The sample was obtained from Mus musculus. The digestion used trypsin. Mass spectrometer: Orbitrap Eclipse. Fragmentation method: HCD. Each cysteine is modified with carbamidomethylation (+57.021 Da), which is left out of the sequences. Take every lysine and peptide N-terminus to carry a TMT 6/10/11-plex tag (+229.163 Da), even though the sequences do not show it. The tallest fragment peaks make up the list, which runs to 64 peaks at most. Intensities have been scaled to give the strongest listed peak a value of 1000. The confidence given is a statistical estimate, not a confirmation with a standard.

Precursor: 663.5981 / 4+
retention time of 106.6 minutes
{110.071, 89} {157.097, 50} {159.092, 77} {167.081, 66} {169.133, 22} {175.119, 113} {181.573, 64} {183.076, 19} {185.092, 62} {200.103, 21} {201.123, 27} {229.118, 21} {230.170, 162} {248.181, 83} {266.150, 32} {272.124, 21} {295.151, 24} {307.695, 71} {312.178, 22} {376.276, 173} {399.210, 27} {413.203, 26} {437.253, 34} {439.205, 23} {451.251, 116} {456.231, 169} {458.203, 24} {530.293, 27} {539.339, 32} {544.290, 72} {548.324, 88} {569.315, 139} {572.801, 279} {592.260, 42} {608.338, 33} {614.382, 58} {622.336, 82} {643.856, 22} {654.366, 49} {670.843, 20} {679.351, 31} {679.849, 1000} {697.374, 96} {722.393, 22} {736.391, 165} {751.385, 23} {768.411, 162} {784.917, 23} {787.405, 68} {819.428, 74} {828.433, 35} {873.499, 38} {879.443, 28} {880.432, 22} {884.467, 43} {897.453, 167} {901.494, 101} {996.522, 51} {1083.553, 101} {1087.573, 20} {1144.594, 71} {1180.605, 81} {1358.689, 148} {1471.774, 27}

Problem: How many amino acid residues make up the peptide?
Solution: Residue count: 22.

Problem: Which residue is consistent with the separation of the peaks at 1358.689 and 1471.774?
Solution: Between the peaks lies a gap of 113.085, matching leucine or isoleucine (L/I), for which the residue mass is 113.084.

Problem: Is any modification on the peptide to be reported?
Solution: Nope.

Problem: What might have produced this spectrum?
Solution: RIDSAEWGVDLPSVEAQLGSHR, 99%

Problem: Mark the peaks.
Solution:
mz,ion
110.071,immonium H
157.097,internal GV
159.092,immonium W
167.081,internal PS-H2O
175.119,y1
185.092,internal PS
200.103,internal AQ
201.123,internal ID-CO
229.118,internal ID
230.170,intact tag
272.124,internal GVD
295.151,y2-NH3
307.695,b3++
312.178,y2
399.210,y3
413.203,internal DLPS
439.205,y4-NH3
451.251,b6++
456.231,y4
458.203,internal WGVD
544.290,b7++
569.315,y5
572.801,b8++
614.382,b3
622.336,b9++
670.843,b10-H2O++
679.849,b10++
697.374,y6
736.391,b11++
751.385,y7-NH3
768.411,y7
784.917,b12++
819.428,b13-H2O++
828.433,b13++
873.499,a6
879.443,y8-H2O
880.432,y8-NH3
884.467,b6-NH3
897.453,y8
901.494,b6
996.522,y9
1083.553,y10
1087.573,b7
1144.594,b8
1180.605,y11
1358.689,b10
1471.774,b11

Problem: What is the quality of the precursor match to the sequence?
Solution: Calc. m/z 663.5989, error -1.3 ppm.

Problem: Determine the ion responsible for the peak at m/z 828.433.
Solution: m/z: 828.433 | Ion: b13++ | Description: the first 13 residues (RIDSAEWGVDLPS), charge 2+

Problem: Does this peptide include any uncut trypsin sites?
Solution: Missed after R1; count 1.

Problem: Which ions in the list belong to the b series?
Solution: b3, b6, b7, b8, b9, b10, b11, b12 and b13.